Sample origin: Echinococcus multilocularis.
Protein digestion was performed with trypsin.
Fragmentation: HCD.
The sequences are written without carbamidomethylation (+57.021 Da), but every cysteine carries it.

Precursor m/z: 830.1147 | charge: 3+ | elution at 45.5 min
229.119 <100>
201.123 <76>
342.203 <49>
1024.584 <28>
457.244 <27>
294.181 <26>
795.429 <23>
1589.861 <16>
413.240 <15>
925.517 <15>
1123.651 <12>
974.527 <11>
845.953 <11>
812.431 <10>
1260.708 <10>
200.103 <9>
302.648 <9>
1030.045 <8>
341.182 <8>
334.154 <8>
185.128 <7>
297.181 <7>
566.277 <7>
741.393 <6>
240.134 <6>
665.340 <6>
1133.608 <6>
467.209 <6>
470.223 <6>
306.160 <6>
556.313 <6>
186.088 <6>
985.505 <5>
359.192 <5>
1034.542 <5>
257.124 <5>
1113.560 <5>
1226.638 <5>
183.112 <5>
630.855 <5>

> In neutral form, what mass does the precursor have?
2487.322 Da, obtained as 3 × (m/z − 1.00728).

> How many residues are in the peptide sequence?
23 residues in total.

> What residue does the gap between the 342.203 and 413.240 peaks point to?
The gap amounts to 71.037; the matching residue is alanine (A) at residue mass 71.037.

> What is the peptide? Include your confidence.
DLLAQGSITPMTHVVLANAVYFK (secure)

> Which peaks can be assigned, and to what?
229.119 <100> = b2
201.123 <76> = a2
342.203 <49> = b3
1024.584 <28> = y9
457.244 <27> = y3
294.181 <26> = y2
795.429 <23> = y14++
1589.861 <16> = y14
413.240 <15> = b4
925.517 <15> = y8
1123.651 <12> = y10
974.527 <11> = y18++
845.953 <11> = y15++
812.431 <10> = y7
1260.708 <10> = y11
200.103 <9> = internal AQ
302.648 <9> = unassigned
1030.045 <8> = y19-NH3++
341.182 <8> = unassigned
334.154 <8> = unassigned
185.128 <7> = internal LA
297.181 <7> = unassigned
566.277 <7> = internal PMTHV
741.393 <6> = y6
240.134 <6> = unassigned
665.340 <6> = internal PMTHVV
1133.608 <6> = unassigned
467.209 <6> = internal PMTH
470.223 <6> = unassigned
306.160 <6> = unassigned
556.313 <6> = y4
186.088 <6> = internal QG
985.505 <5> = unassigned
359.192 <5> = internal GSIT
1034.542 <5> = unassigned
257.124 <5> = internal AQG
1113.560 <5> = unassigned
1226.638 <5> = unassigned
183.112 <5> = unassigned
630.855 <5> = y11++

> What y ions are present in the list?
y2, y3, y4, y6, y7, y8, y9, y10, y11, y14, y15 and y18.

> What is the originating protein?
Serine protease inhibitor (serp1, Q8WT41), residues 148 to 170; the same sequence is also encoded elsewhere (other genes: 2).

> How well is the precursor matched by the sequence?
The expected m/z is 830.1138, making the error +1.1 ppm.